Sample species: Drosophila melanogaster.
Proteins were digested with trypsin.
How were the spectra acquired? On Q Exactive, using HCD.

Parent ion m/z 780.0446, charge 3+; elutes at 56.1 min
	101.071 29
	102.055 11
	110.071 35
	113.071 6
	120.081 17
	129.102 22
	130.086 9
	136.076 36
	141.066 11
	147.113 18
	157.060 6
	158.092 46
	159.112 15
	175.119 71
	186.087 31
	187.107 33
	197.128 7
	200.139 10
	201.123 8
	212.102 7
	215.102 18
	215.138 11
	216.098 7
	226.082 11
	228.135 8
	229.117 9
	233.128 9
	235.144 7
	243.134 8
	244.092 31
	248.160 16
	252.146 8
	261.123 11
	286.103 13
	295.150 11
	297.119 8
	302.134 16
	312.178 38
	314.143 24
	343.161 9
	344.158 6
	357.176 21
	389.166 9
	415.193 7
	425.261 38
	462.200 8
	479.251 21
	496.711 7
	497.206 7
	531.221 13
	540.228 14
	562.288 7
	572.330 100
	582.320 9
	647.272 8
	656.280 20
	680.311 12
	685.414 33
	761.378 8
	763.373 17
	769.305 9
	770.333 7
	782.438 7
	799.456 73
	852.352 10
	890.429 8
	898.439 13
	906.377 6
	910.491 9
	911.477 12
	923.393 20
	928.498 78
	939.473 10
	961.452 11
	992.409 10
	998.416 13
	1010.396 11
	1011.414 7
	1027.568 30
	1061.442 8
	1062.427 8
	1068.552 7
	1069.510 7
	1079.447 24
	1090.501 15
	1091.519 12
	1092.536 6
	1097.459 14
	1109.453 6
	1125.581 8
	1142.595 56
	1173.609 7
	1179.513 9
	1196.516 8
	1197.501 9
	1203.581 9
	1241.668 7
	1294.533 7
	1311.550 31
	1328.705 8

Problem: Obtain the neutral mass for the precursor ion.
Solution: 2337.112 Da = 3 × (m/z − 1.00728).

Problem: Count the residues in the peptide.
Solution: Peptide length = 21 residues.

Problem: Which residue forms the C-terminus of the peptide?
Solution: R, arginine.

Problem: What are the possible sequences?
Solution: NAQTQHGDASSVDVENIFLHR
How sure: firm, 99%

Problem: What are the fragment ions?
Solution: 175.12 is y_1, 312.18 is y_2, 425.26 is y_3, 572.33 is y_4, 685.41 is y_5, 799.46 is y_6, 928.50 is y_7, 1027.57 is y_8, 1142.60 is y_9, 1241.67 is y_10, 1328.71 is y_11, 898.44 is y_16++, 186.09 is b_2, 314.14 is b_3, 415.19 is b_4, 680.31 is b_6, 852.35 is b_8, 923.39 is b_9, 462.20 is b_9++, 1097.46 is b_11, 1311.55 is b_13, 656.28 is b_13++, 770.33 is b_15++, 295.15 is y_2-NH3, 910.49 is y_7-H2O, 911.48 is y_7-NH3, 297.12 is b_3-NH3, 906.38 is b_9-NH3, 992.41 is b_10-H2O, 496.71 is b_10-H2O++, 497.21 is b_10-NH3++, 1079.45 is b_11-H2O, 540.23 is b_11-H2O++, 1294.53 is b_13-NH3, 647.27 is b_13-H2O++, 158.09 is a_2, 159.11 is int. SV-CO, 187.11 is int. SV, 200.14 is int. NI-CO, 201.12 is int. VE-CO, 215.10 is int. VD, 216.10 is int. EN-CO, 226.08 is int. EN-H2O, 228.14 is int. NI, 229.12 is int. VE, 244.09 is int. EN, 302.13 is int. SVD, 343.16 is int. VEN, 357.18 is int. ENI, 389.17 is int. SSVD, 101.07 is Imm-Q, 102.06 is Imm-E, 110.07 is Imm-H, 120.08 is Imm-F

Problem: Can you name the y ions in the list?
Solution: y1, y2, y3, y4, y5, y6, y7, y8, y9, y10, y11 and y16.

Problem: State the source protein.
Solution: Pseudouridylate synthase RPUSD2 (RluA-2, Q9VKU8), residues 9 to 29.

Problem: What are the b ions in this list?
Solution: b2, b3, b4, b6, b8, b9, b11, b13 and b15.